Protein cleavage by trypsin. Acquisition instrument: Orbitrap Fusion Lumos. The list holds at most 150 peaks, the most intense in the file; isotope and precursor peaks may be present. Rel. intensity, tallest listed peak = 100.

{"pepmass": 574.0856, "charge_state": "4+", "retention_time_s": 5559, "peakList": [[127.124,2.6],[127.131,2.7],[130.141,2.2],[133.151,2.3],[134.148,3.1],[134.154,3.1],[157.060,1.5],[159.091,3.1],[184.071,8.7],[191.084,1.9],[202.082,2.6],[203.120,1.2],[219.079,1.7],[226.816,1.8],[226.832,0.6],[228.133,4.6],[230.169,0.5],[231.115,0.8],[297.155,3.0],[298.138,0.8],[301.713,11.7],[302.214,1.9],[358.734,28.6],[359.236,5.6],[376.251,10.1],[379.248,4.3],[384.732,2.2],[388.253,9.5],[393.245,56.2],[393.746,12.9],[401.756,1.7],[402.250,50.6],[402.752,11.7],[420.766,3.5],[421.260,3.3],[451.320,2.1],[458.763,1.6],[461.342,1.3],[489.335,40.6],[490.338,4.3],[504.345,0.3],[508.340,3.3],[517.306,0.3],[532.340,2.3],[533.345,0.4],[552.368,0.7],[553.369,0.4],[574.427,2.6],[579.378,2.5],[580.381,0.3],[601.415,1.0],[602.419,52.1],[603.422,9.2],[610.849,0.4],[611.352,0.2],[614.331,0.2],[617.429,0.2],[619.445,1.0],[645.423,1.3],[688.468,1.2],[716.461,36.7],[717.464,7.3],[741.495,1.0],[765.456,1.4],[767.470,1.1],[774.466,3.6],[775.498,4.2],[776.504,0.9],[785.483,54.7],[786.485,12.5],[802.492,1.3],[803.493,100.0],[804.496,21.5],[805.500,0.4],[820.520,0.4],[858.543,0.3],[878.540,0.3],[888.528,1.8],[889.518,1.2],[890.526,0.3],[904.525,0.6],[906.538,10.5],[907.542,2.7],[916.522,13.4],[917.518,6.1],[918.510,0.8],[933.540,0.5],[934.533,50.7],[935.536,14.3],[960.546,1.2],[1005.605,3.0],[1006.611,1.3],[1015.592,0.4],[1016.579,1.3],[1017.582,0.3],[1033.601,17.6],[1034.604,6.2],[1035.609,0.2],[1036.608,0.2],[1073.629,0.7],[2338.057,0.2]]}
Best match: (tmtpro)-NLIEWLPGSTIWAGK(tmtpro)
Certainty: highly likely, 90%
Theoretical neutral mass: 2292.3127 Da | Precursor mass error: +0.2 ppm | Matched intensity: 5% | Backbone bonds with an ion: 10 of 14 | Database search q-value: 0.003 | Measured neutral mass: 2292.313 Da
Assignments:
127.124  reporter ion
127.131  reporter ion
130.141  reporter ion
133.151  reporter ion
134.148  reporter ion
134.154  reporter ion
159.091  imm W
451.320  y1
504.345  a2
508.340  y2
532.340  b2
533.345  b2 isotope
579.378  y3
580.381  y3 isotope
610.849  y9++
611.352  y9++ isotope
617.429  a3
645.423  b3
765.456  y4
774.466  b4
878.540  y5
960.546  b5
1073.629  b6
Apparently also in the isolation window: (tmtpro)-ALLNSMVIGVTEGFTK(tmtpro) (4+), giving b2 489.335, y2 552.368, b3 602.419, b4 716.461, b5 803.493, b6 934.533, b7 1033.601